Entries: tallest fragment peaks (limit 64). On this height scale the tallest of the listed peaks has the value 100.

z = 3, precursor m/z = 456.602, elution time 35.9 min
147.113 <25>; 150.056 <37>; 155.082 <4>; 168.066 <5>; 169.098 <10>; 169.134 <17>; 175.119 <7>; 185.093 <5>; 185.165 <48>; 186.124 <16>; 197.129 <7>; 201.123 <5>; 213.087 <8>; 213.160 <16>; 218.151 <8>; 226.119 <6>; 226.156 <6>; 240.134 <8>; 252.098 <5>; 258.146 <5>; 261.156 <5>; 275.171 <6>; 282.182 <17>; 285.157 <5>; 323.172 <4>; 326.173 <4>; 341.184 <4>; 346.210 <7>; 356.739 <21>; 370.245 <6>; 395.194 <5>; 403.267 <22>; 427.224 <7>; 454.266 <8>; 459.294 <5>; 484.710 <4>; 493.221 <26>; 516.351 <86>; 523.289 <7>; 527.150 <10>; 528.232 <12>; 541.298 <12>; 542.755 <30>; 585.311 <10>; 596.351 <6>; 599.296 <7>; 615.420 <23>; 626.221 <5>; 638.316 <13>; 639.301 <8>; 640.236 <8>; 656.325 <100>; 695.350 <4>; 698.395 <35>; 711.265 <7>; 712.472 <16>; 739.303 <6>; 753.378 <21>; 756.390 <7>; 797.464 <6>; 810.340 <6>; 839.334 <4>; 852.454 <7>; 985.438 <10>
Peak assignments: 147.113 -> y1 | 218.151 -> y2 | 403.267 -> y3 | 516.351 -> y4 | 615.420 -> y5 | 712.472 -> y6 | 356.739 -> y6^2 | 226.156 -> b2 | 341.184 -> b3 | 454.266 -> b4 | 541.298 -> b5 | 656.325 -> b6 | 753.378 -> b7 | 852.454 -> b8 | 201.123 -> y2-17 | 323.172 -> b3-18 | 523.289 -> b5-18 | 638.316 -> b6-18 | 639.301 -> b6-17 | 169.134 -> int(PV-28) | 185.093 -> int(PD-28) | 185.165 -> int(VL-28) | 197.129 -> int(PV) | 213.087 -> int(PD) | 213.160 -> int(VL) | 326.173 -> int(PDL) | 370.245 -> int(LK(+57.02)A) | 528.232 -> int(PDLSD)
Likeliest peptide: KPDLSDPVLK(+57.02)AK
How sure: 0.70
Neutral mass: 1366.784 Da

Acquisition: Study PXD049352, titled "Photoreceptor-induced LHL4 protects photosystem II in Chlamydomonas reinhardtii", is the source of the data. Organism: Chlamydomonas reinhardtii. The sample was digested using trypsin. MS used: Orbitrap Exploris 480.